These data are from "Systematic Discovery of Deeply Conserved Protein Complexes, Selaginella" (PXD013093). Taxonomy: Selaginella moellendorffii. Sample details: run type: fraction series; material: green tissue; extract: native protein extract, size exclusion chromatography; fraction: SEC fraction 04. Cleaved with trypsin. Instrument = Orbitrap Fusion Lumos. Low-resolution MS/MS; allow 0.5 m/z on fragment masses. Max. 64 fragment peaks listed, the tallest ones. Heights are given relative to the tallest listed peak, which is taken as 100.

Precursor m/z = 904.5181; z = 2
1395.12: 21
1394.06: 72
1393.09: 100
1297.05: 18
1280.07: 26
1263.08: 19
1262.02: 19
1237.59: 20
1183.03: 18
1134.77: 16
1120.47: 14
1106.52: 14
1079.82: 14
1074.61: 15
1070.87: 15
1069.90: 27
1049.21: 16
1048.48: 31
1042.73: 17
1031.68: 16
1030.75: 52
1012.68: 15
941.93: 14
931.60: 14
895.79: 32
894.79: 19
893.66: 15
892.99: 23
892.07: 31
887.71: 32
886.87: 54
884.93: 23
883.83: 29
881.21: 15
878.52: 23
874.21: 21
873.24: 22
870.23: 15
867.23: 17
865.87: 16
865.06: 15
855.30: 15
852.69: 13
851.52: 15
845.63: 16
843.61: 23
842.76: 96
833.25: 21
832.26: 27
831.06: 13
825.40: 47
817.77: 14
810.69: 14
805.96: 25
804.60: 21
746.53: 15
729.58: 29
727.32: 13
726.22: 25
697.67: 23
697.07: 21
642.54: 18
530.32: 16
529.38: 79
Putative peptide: TSAGVPIIQVLSIPAGER
Match probability: 99%
PTMs: none; Monoisotopic mass: 1807.0203 Da; Backbone bonds with an ion: 9 of 17; Taxon: Selaginella moellendorffii; Precursor neutral mass: 1807.022 Da; Order taken from the database: T1-S2, A3-V5, P6-I7, P14-R18
Annotation:
ion	m/z
y5	529.38
y5 isotope	530.32
y6	642.54
y7	729.58
y16++	810.69
y8	842.76
y8 isotope	843.61
prec-H2O++	895.79
y9	941.93
y10	1069.90
y10 isotope	1070.87
b11	1079.82
y11	1183.03
b13-H2O	1262.02
b13-H2O isotope	1263.08
b13	1280.07
y13	1393.09
y13 isotope	1394.06